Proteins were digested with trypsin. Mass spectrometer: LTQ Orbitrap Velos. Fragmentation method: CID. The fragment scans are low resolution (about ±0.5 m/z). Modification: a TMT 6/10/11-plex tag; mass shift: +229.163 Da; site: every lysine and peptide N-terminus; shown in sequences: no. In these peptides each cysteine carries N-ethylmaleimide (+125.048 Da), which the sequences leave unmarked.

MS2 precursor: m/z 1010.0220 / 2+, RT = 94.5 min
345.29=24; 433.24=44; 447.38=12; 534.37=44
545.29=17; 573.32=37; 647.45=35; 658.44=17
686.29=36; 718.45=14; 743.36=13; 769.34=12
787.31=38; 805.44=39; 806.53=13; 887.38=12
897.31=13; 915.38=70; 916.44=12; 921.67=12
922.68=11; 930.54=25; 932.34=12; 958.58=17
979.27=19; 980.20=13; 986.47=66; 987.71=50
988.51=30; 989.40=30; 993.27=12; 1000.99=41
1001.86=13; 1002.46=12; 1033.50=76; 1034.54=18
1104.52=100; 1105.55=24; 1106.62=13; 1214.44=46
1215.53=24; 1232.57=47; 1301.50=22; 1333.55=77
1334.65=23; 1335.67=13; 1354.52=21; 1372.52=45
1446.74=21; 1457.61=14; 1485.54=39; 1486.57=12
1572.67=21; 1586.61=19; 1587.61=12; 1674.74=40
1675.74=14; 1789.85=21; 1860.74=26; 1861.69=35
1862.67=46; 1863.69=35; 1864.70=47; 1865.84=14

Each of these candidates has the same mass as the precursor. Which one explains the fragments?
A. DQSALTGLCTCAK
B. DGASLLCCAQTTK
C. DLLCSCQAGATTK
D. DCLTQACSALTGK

D, DCLTQACSALTGK.

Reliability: near certain
Explained peaks: [(1104.52, "y8"), (1333.55, "y10"), (1033.50, "y7"), (915.38, "b5"), (986.47, "b6"), (1232.57, "y9"), (1214.44, "b7"), (1372.52, "b9"), (433.24, "y2"), (534.37, "y3"), (1000.99, "parent-18(2+)"), (1674.74, "y12"), (805.44, "y6"), (1485.54, "b10"), (787.31, "b4"), (573.32, "b2"), (686.29, "b3"), (647.45, "y4"), (1105.55, "y8 M+1"), (345.29, "b1"), (1334.65, "y10 M+1"), (1301.50, "b8"), (1446.74, "y11"), (1354.52, "b9-18"), (1586.61, "b11"), (1034.54, "y7 M+1"), (545.29, "a2"), (658.44, "a3 or y10-18(2+)"), (718.45, "y5"), (1457.61, "a10"), (1675.74, "y12 M+1"), (806.53, "y6 M+1"), (897.31, "b5-18"), (916.44, "b5 M+1"), (1486.57, "b10 M+1"), (1587.61, "b11 M+1"), (887.38, "a5"), (769.34, "b4-18")]